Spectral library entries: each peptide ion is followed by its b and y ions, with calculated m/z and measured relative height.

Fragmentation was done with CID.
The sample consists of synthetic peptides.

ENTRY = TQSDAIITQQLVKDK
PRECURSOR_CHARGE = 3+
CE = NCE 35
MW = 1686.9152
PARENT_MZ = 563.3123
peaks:
195.621|20 (y3^2)
230.114|60 (b2)
536.822|90 (y9^2)
628.882|10 (y11^2)
686.396|40 (y12^2)
730.446|1000 (y6)
793.941|30 (y14^2)

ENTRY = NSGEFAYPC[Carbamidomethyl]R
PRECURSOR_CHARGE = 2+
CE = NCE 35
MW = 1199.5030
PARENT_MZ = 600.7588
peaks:
175.119|50 (y1)
202.082|60 (b2)
259.104|60 (b3)
333.655|30 (y5^2)
335.150|40 (y2)
388.146|210 (b4)
407.189|20 (y6^2)
432.202|1000 (y3)
471.711|140 (y7^2)
500.221|120 (y8^2)
535.215|270 (b5)
543.737|220 (y9^2)
595.266|490 (y4)
606.252|10 (b6)
666.303|480 (y5)
769.315|510 (b7)
813.371|500 (y6)
866.368|50 (b8)
942.414|70 (y7)
999.435|120 (y8)
1026.399|70 (b9)
1086.467|20 (y9)

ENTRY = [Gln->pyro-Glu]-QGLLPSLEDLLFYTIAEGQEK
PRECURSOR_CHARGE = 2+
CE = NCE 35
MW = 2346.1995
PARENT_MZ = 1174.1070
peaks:
395.229|30 (b4)
404.214|20 (y3)
461.235|160 (y4)
492.282|10 (b5)
579.314|10 (b6)
590.278|110 (y5)
593.293|20 (y10^2)
661.315|220 (y6)
692.398|30 (b7)
774.399|100 (y7)
821.440|30 (b8)
828.412|10 (y14^2)
875.447|290 (y8)
884.954|20 (y15^2)
928.470|10 (y16^2)
936.467|70 (b9)
976.996|1000 (y17^2)
1033.538|200 (y18^2)
1038.510|350 (y9)
1049.551|130 (b10)
1090.080|320 (y19^2)
1118.591|150 (y20^2)
1162.635|30 (b11)
1185.579|280 (y10)
1298.663|130 (y11)
1309.704|140 (b12)
1411.747|30 (y12)
1472.767|100 (b13)
1526.774|50 (y13)
1573.815|30 (b14)
1655.816|40 (y14)
1686.899|20 (b15)
1757.936|90 (b16)
1855.932|10 (y16)
1886.979|40 (b17)
1952.985|30 (y17)

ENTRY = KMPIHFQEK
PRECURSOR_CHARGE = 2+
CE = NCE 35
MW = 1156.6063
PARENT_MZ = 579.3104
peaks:
260.143|80 (b2)
276.155|10 (y2)
344.674|20 (y5^2)
401.216|70 (y6^2)
449.743|300 (y7^2)
470.280|20 (b4)
506.258|50 (b8^2)
515.263|530 (y8^2)
551.282|100 (y4)
607.338|40 (b5)
688.341|110 (y5)
754.407|20 (b6)
801.425|30 (y6)
882.465|30 (b7)
898.478|1000 (y7)
1011.508|50 (b8)
1029.519|150 (y8)

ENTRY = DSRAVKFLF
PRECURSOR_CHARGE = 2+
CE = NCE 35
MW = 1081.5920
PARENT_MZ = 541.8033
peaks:
166.086|60 (y1)
277.670|30 (y4^2)
279.170|110 (y2)
329.188|180 (b6^2)
359.167|30 (b3)
402.722|130 (b7^2)
426.239|20 (y3)
430.204|20 (b4)
440.774|30 (y7^2)
459.264|520 (b8^2)
484.290|1000 (y8^2)
529.273|260 (b5)
554.334|30 (y4)
657.368|350 (b6)
724.439|10 (y6)
804.436|110 (b7)
917.520|50 (b8)

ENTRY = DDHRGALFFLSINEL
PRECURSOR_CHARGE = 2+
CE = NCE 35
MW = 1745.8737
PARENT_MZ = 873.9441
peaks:
368.120|20 (b3)
375.187|50 (y3)
456.720|30 (b8^2)
488.271|30 (y4)
524.221|30 (b4)
530.254|90 (b9^2)
575.304|90 (y5)
581.243|80 (b5)
586.796|140 (b10^2)
630.312|120 (b11^2)
652.280|90 (b6)
686.854|200 (b12^2)
688.388|90 (y6)
690.388|50 (y12^2)
743.875|840 (b13^2)
758.917|270 (y13^2)
765.364|220 (b7)
808.397|1000 (b14^2)
816.431|180 (y14^2)
835.456|140 (y7)
912.432|220 (b8)
982.524|60 (y8)
1059.501|190 (b9)
1095.609|30 (y9)
1166.646|10 (y10)
1172.585|350 (b10)
1259.617|60 (b11)
1372.701|170 (b12)
1379.768|30 (y12)
1486.744|20 (b13)

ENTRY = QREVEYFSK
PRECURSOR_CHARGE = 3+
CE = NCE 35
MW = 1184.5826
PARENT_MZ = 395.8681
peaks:
147.113|42 (y1)
191.110|31 (y3^2)
207.608|31 (b3^2)
234.145|427 (y2)
257.143|135 (b4^2)
272.642|344 (y4^2)
285.167|21 (b2)
321.664|615 (b5^2)
337.163|42 (y5^2)
381.213|562 (y3)
386.697|62 (y6^2)
403.196|31 (b6^2)
414.210|135 (b3)
476.730|31 (b7^2)
513.278|260 (b4)
520.246|52 (b8^2)
529.269|104 (y8^2)
544.277|1000 (y4)
642.321|177 (b5)
673.319|260 (y5)
805.384|21 (b6)